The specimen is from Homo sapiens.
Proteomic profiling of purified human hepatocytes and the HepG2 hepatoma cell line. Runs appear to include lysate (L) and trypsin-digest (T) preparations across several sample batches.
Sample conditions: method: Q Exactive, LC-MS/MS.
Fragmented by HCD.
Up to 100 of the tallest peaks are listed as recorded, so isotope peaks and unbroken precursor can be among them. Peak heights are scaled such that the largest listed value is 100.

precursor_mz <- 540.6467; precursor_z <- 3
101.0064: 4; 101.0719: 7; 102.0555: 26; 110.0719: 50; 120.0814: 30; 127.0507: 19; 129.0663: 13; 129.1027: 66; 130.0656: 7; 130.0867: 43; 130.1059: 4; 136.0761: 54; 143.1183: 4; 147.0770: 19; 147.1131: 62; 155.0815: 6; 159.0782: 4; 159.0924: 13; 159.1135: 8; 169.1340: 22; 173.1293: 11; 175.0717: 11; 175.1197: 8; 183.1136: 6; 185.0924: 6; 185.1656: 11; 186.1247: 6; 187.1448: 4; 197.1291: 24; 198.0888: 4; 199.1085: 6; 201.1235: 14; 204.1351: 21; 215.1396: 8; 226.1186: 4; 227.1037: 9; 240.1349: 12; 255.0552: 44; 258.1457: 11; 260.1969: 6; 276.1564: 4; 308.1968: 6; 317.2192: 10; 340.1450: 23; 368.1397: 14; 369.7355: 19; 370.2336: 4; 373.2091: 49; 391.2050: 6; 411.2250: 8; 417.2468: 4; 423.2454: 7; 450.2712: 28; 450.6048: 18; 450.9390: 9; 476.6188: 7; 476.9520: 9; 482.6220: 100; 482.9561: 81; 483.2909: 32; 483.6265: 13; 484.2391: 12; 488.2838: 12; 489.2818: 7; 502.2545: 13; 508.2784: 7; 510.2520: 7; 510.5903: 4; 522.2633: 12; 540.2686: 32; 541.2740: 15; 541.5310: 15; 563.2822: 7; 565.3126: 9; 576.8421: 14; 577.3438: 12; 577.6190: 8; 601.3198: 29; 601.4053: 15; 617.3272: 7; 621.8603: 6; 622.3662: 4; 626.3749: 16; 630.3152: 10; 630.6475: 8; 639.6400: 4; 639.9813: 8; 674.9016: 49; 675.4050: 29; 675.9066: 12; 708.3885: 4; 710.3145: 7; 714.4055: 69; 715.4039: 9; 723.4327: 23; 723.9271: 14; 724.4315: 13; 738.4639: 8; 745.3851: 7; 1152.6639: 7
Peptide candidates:
#1 SSPPVVDTVHGKVLGK (confidence 99%)
Molecular formula: C72H122N20O22
Precursor error: +8.6 ppm
Explained intensity: 47%
Protein match: Liver carboxylesterase 1 (CES1, P23141)
Species: Homo sapiens
Marked peaks:
147.1131 y1
204.1351 y2
317.2192 y3
159.1135 y3^2
601.4053 y6
738.4639 y7
369.7355 y7^2
576.8421 y11^2
626.3749 y12^2
674.9016 y13^2
450.2712 y13^3
723.4327 y14^2
482.6220 y14^3
175.0717 b2
129.1027 y1-H2O
130.0867 y1-NH3
186.1247 y2-H2O
147.0770 a2
411.2250 internal PVVD
508.2784 internal PPVVD
110.0719 imm. H
130.1059 y1-H2O 13C
370.2336 y7^2 13C
450.6048 y13^3 13C
450.9390 y13^3 13C2
482.9561 y14^3 13C
483.2909 y14^3 13C2
483.6265 y14^3 13C3
577.3438 y11^2 13C
675.4050 y13^2 13C
675.9066 y13^2 13C2